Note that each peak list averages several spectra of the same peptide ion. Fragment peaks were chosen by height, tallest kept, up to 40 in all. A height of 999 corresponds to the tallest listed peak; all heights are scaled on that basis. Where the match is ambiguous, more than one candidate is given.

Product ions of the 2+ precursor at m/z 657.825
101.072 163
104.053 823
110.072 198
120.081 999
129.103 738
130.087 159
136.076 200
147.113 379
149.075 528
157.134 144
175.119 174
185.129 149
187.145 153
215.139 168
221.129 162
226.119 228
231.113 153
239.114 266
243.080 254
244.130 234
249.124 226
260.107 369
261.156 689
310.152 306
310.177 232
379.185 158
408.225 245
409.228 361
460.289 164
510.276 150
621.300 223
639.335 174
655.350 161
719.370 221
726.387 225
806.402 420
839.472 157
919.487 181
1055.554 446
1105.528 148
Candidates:
1) MQSELATMLYK | 0.99
Formula: C57H95N13O18S2
Monoisotopic mass: 1313.6359 Da
Backbone bonds with an ion: 6 of 10
Residues whose order the peaks leave open: M1-Q2, S3-E4, T7-L9
Annotation: 104.053 (immonium M); 129.103 (y1-H2O); 1055.554 (y9); 147.113 (y1); 260.107 (b2); 243.080 (b2-NH3); 310.177 (y2); 726.387 (y6); 136.076 (immonium Y); 101.072 (immonium Q); 655.350 (y5); 130.087 (y1-NH3); 839.472 (y7)

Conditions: The sample is from Escherichia coli. Fragmentation was done with HCD.